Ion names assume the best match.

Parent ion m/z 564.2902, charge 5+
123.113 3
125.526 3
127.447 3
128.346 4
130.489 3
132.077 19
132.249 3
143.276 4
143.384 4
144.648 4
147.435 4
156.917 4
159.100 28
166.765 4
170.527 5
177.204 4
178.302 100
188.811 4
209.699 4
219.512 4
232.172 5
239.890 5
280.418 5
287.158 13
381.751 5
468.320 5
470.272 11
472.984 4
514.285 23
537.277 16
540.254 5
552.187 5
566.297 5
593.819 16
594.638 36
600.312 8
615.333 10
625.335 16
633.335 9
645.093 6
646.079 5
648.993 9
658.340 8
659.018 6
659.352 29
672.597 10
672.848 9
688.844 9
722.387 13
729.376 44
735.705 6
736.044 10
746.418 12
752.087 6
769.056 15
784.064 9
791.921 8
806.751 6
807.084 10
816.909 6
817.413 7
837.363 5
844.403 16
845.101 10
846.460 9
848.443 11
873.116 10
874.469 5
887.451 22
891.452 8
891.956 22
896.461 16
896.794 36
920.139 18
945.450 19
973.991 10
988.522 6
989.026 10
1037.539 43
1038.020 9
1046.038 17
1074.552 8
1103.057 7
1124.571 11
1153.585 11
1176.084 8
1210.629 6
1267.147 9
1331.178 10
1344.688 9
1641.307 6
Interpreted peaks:
- z1, 159.100
- z2, 287.158
- z4, 514.285
- z5, 615.333
- z6, 729.376
- z7, 844.403
- z8, 945.450
- z9++, 537.277
- z10++, 593.819
- z11++, 658.340
- z12++, 722.387
- z15++, 891.452
- z15+++, 594.638
- z16+++, 648.993
- z22+++, 896.461
- c1, 132.077
- c4, 470.272
- c5, 633.335
- c6, 746.418
- c7, 874.469
- c8, 1037.539
- c9, 1124.571
- c13++, 816.909
- c15+++, 625.335
- c16+++, 659.018
- c19+++, 769.056
- c20+++, 806.751
- c22+++, 887.451
- z9+H, 1074.552
- c20+++ 13C, 807.084
- c13++ 13C, 817.413
- z22+++ 13C, 896.794
Proposed sequence: NQPIYIQYSNHKELKTDNTLNQR (0.99)
Molecular formula: C122H193N37O40; Error: -2.1 ppm; Intensity explained: 49%; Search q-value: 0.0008; Species: Homo sapiens; Measured neutral mass: 2816.415 Da

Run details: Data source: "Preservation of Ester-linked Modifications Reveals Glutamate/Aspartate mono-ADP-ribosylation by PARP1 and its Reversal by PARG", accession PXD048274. The sample under study is from Homo sapiens. Protease for the digest: trypsin. Tandem mass spectra were obtained on Orbitrap Fusion Lumos by means of ETD fragmentation.